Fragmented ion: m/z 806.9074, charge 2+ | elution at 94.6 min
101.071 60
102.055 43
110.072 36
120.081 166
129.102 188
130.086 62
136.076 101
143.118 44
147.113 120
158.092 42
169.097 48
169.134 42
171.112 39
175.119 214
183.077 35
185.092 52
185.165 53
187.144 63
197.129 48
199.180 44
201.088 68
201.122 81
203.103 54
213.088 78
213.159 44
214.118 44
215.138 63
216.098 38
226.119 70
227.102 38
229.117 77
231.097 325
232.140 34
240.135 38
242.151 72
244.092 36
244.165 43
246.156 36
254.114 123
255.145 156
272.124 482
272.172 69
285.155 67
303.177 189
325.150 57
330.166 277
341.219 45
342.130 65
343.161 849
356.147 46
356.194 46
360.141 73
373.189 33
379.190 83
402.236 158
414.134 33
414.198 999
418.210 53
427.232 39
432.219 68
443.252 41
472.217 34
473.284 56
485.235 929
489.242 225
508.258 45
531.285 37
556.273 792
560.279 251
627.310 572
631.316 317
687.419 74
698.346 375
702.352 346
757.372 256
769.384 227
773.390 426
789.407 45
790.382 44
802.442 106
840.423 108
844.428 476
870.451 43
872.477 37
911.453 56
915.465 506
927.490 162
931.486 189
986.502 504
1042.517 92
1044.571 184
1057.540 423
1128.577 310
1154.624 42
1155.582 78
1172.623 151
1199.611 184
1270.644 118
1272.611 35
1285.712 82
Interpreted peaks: {"imm(E)": 102.055, "y1-NH3": 158.092, "y1": 175.119, "b2-H2O": 183.077, "b2": 201.088, "internal AAA": 214.118, "internal GEG": 244.092, "y2": 246.156, "b3-H2O": 254.114, "b3": 272.124, "internal AAAA": 285.155, "y3": 303.177, "b4-H2O": 325.150, "b4": 343.161, "b5": 414.198, "y4": 432.219, "y5-NH3": 472.217, "b6": 485.235, "y5": 489.242, "b7": 556.273, "y6": 560.279, "b8": 627.310, "y7": 631.316, "b9": 698.346, "y8": 702.352, "b10": 769.384, "y9": 773.390, "b11": 840.423, "y10": 844.428, "b12": 911.453, "y11": 915.465, "y12": 986.502, "y13": 1057.540, "y14": 1128.577, "y15": 1199.611, "y16": 1270.644}
Best candidate: [+42.0106]-GTAAAAAAAAAAAAAGEGAR
Est. probability: 99%
Mods: acetylation on the N-terminus
Precursor error: +2.3 ppm
Intensity explained: 67%
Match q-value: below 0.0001
Protein match: Magnesium transporter NIPA1 (NIPA1, Q7RTP0)
Protein's organism: Homo sapiens
Order not shown by the fragments: G1-T2

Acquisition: Species listed for the study: Homo sapiens and Mus musculus. Conditions of this sample: material: pancreatic islets. The digestion used trypsin. Fragmentation by HCD; spectra measured on Q Exactive.